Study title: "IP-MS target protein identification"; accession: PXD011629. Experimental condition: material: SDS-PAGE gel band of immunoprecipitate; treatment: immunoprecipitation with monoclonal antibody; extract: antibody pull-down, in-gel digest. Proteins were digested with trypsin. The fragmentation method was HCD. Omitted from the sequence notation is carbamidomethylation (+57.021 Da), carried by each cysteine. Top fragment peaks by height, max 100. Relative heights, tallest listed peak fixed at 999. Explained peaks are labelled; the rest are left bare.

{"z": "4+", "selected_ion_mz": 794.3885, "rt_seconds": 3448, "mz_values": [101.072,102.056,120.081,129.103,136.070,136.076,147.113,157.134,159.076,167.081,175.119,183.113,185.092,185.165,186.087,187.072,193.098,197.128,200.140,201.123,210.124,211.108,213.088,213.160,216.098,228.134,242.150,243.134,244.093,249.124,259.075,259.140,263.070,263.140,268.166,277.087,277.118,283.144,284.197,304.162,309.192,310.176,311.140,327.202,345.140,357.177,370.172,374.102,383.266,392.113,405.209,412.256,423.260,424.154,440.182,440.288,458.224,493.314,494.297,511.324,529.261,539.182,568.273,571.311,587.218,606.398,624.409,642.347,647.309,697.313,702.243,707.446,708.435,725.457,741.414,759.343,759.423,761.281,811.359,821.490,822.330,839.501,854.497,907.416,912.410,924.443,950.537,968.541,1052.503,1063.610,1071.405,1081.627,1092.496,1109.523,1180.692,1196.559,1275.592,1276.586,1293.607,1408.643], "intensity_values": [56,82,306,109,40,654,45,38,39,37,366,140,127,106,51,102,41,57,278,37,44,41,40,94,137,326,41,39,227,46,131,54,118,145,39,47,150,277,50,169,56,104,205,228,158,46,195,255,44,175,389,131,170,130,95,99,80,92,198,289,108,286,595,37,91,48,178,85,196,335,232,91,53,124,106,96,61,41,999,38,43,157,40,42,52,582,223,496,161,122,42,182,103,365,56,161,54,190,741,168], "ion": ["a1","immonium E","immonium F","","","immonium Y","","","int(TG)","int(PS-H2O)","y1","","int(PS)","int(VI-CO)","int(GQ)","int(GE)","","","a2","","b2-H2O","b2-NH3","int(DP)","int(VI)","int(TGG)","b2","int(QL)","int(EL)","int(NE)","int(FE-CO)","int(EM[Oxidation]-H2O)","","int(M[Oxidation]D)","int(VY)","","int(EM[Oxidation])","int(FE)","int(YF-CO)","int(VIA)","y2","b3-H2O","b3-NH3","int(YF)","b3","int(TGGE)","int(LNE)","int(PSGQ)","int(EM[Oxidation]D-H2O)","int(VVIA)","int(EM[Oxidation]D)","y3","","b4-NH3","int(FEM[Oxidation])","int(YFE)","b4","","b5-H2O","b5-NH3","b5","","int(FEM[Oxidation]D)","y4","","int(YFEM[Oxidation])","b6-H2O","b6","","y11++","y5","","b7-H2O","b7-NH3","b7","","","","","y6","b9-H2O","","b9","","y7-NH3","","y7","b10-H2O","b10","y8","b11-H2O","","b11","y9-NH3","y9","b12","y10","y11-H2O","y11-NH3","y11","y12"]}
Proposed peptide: QVVIALTGGELVYFEM[Oxidation]DPSGQLNEYTER (high)
Elemental formula: C140H216N34O48S | Precursor mass error: +0.7 ppm | Backbone bonds with an ion: 22 of 27 | Observed mass: 3173.525 Da